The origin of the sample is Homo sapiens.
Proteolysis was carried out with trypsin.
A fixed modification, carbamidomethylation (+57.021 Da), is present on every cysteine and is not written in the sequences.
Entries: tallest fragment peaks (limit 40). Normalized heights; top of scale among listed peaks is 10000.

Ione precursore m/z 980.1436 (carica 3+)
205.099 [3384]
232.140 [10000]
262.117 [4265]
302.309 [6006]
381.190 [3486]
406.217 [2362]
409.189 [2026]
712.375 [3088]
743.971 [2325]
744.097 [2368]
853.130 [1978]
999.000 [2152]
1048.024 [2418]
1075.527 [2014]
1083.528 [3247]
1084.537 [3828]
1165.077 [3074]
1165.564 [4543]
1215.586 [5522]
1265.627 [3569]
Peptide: no peptide assigned
Neutral mass: 2937.409 Da